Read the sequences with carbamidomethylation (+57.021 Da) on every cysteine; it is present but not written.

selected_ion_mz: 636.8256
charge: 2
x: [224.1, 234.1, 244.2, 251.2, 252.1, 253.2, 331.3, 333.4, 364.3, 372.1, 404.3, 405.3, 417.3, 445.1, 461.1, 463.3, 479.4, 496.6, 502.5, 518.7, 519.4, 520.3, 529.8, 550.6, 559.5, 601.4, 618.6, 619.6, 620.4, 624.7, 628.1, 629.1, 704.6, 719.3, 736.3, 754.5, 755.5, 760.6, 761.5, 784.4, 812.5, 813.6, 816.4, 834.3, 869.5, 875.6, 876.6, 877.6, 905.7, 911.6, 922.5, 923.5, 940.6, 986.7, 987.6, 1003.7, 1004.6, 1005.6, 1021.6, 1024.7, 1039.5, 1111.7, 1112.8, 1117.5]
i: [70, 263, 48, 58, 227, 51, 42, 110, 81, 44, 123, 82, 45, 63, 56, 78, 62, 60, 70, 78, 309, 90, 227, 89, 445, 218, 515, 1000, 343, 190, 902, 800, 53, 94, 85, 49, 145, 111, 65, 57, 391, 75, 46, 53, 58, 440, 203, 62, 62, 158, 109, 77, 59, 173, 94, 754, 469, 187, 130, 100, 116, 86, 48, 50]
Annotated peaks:
234.1	y_2
252.1	b_2-H2O
333.4	y_3
404.3	y_4
519.4	y_5
520.3	y_5 isotope
550.6	y_10-H2O++
559.5	y_10++
628.1	parent-H2O++
754.5	b_6
760.6	y_7
761.5	y_7 isotope
869.5	b_7
875.6	y_8
876.6	y_8 isotope
922.5	b_8-H2O
940.6	b_8
1003.7	y_9
1004.6	y_9 isotope
1021.6	b_9-H2O
1039.5	b_9
1117.5	y_10
Likeliest peptide: (+42.01)-LNQDQLDAVSK, very low

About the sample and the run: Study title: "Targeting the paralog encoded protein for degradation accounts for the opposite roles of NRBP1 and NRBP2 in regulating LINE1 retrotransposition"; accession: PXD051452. Sample species: Homo sapiens. Recorded for this sample: strain: MCF-7; material: cells; extract: immunoprecipitate, in-gel trypsin digest. Enzyme: trypsin. Fragment m/z values are accurate only to about 0.5.